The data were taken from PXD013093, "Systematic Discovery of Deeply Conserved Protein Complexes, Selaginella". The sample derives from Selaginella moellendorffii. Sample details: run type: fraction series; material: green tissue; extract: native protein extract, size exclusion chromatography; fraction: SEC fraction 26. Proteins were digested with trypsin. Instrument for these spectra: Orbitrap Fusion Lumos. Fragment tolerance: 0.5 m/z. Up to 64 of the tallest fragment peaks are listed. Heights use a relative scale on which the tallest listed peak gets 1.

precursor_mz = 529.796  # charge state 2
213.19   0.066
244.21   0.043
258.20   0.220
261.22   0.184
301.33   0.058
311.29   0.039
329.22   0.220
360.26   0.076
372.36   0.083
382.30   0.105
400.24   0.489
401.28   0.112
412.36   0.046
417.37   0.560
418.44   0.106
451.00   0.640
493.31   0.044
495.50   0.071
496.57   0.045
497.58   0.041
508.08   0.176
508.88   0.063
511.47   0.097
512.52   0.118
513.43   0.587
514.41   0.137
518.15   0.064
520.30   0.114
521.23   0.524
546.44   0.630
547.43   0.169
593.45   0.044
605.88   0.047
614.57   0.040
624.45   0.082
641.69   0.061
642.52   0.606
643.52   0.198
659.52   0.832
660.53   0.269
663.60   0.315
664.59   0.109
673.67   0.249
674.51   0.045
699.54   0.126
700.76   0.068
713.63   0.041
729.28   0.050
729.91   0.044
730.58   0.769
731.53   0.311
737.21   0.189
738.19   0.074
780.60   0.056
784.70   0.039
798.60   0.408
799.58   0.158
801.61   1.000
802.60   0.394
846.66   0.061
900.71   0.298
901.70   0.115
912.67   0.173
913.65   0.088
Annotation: y_2 261.22, y_3 360.26, y_4 417.37, y_5 546.44, y_6 659.52, y_7 730.58, y_8 801.61, y_9 900.71, y_9^2 451.00, b_3 258.20, b_4 329.22, b_5 400.24, b_6 513.43, b_7 642.52, b_8 699.54, b_9 798.60, b_10 912.67, y_2-17 244.21, b_4-18 311.29, b_5-18 382.30, b_6-18 495.50, b_7-18 624.45, b_9-18 780.60, a_4 301.33, a_5 372.36, a_7 614.57, precursor-18^2 521.23, b_5 M+1 401.28, y_4 M+1 418.44, b_6 M+1 514.41, y_5 M+1 547.43, b_7 M+1 643.52, y_6 M+1 660.53, y_7 M+1 731.53, b_9 M+1 799.58, y_8 M+1 802.60, y_9 M+1 901.70, b_10 M+1 913.65
Match: SAVAAIEGVNK - 0.99
Modified residues: none
Calculated mass: 1057.5768 Da
Cleavages seen: 9 of 10
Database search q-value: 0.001
Order taken from the database: S1-A2